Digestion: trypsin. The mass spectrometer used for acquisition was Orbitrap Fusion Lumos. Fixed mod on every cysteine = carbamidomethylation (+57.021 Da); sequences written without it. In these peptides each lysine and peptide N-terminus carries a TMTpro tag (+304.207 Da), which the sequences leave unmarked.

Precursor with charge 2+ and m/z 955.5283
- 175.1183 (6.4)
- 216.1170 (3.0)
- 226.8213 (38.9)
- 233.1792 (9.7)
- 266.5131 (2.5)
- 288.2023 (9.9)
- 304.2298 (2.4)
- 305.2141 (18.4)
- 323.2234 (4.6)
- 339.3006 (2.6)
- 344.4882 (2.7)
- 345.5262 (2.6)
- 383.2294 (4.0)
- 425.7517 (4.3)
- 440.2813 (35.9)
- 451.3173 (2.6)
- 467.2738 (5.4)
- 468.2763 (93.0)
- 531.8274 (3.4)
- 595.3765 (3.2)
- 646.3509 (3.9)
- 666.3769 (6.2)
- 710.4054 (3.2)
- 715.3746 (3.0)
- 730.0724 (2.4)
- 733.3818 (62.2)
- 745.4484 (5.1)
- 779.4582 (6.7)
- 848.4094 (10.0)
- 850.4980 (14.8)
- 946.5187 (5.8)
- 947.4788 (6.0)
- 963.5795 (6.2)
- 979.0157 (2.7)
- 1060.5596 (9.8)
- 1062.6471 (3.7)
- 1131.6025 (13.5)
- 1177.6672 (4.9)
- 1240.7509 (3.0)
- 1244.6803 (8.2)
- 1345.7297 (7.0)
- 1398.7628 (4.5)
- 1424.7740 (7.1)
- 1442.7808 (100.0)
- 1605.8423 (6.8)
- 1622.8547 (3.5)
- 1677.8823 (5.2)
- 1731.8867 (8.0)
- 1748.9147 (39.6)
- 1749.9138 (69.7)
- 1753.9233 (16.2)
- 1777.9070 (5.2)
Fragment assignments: 175.1183 is y1, 288.2023 is y2, 646.3509 is y5, 733.3818 is y6, 848.4094 is y7, 947.4788 is y8, 1060.5596 is y9, 1131.6025 is y10, 1244.6803 is y11, 1345.7297 is y12, 1442.7808 is y13, 468.2763 is b1, 666.3769 is b3, 779.4582 is b4, 850.4980 is b5, 963.5795 is b6, 1062.6471 is b7, 1177.6672 is b8, 1622.8547 is b12, 715.3746 is y6-H2O, 1424.7740 is y13-H2O, 1605.8423 is b12-NH3, 440.2813 is a1, 946.5187 is prec-H2O²⁺, 383.2294 is int PTLA, 595.3765 is int PTLALV, 305.2141 is cleaved tag
Rank 1: YPTLALVDSTQELR
ID confidence: very high, 99%
Modifications: only the fixed ones
Formula: C79[13C]7H141N19[15N]2O27
Mass error: -3.2 ppm
Share of listed intensity explained: 65%
Bonds covered: 11 of 13
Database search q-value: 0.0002
Stretches of unproven order: T10-E12